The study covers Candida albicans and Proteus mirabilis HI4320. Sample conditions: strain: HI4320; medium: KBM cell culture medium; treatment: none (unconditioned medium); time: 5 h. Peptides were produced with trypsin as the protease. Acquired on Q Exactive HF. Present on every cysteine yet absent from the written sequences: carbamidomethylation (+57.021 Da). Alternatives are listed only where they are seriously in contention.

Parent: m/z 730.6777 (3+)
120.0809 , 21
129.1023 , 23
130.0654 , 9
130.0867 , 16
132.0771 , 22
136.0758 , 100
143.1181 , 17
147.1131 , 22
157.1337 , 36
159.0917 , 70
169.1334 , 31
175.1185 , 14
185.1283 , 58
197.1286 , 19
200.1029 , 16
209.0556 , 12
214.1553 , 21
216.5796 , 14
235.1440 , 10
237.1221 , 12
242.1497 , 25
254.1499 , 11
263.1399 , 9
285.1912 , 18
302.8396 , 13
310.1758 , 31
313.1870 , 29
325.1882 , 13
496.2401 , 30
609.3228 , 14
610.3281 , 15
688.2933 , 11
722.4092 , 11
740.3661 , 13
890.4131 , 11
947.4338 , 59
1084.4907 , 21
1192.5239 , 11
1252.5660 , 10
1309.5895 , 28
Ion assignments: y1+ (147.1131); y2+ (310.1758); y4+ (496.2401); y5+ (609.3228); y6+ (722.4092); b6+ (688.2933); y1-H2O+ (129.1023); y1-NH3+ (130.0867); internal AQL (313.1870); imm Y (136.0758); imm W (159.0917)
Rank 1: NQGNHHWMTYAQLLGEYK (prob. 90%)
Chemical formula: C98H140N28O28S | Bond coverage: 6 of 17 | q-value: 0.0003 | Source protein: Gamma-glutamylcyclotransferase family protein YtfP (PMI3392, B4F293) | Taxon: Proteus mirabilis | Measured neutral mass: 2189.011 Da